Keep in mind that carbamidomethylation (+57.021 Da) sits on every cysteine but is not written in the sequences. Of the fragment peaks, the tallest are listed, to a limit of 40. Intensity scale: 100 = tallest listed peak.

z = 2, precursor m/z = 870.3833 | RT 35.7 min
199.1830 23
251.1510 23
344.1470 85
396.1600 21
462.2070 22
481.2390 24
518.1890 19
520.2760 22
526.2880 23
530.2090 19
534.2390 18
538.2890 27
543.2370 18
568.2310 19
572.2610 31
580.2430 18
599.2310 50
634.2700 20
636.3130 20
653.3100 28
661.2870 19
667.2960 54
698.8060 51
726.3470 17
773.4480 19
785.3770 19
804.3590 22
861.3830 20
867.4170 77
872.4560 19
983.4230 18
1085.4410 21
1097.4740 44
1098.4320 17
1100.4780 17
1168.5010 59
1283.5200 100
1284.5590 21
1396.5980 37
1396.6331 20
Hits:
  DEVIDADDSLEEDFK, probability 0.90
Calculated mass: 1738.7421 Da; Intensity explained: 48%; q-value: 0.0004; From protein: ATP synthase subunit beta, mitochondrial (ATP2, P38482); Residues the ladder does not order: D1-V3, S9-L10, E11-K15
Ions assigned: y5 at 667.30, y7 at 867.42, y9 at 1097.47, y10 at 1168.50, y11 at 1283.52, y12 at 1396.60, y12(2+) at 698.81, b3 at 344.15, b5 at 572.26, y14-NH3(2+) at 804.36, p-H2O(2+) at 861.38

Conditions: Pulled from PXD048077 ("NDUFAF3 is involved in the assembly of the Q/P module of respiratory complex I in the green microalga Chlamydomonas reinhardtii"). In terms of species, the sample is from Chlamydomonas reinhardtii. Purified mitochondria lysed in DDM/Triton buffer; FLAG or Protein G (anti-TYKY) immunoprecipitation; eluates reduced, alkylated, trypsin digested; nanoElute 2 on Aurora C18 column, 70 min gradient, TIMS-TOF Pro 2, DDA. Sample details: material: purified mitochondria; extract: immunoprecipitation eluate. Protein cleavage by trypsin. Instrument = Q Exactive.